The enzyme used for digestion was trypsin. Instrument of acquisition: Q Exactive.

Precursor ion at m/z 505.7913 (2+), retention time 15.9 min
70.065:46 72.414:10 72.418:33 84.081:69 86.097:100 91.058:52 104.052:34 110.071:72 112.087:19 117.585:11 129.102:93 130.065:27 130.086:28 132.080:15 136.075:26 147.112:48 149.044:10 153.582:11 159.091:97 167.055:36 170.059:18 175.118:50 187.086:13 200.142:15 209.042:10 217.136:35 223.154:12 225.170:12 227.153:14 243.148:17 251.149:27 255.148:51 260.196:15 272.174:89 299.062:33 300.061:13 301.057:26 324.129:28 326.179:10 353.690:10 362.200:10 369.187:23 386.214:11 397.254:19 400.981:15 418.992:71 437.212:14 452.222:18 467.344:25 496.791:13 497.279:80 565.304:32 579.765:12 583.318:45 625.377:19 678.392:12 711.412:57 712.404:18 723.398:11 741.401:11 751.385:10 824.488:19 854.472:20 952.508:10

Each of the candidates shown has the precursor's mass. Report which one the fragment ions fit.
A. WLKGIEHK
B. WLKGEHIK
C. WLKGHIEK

B, peptide WLKGEHIK. b and y ions matched in the spectrum: 5 for A, 8 for B and 5 for C.

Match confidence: confident
What each peak is: y(1) (147.112), y(2) (260.196), y(3) (397.254), y(5) (583.318), y(6) (711.412), y(7) (824.488), b(4)++ (243.148), b(6) (751.385), y(1)-H2O (129.102), y(1)-NH3 (130.086), y(5)-H2O (565.304), a(2) (272.174), precursor-NH3++ (497.279), internal GEH (324.129), internal GEHI (437.212), internal KGEH (452.222), imm K-NH3 (84.081), imm L/I (86.097), imm H (110.071), imm W (159.091)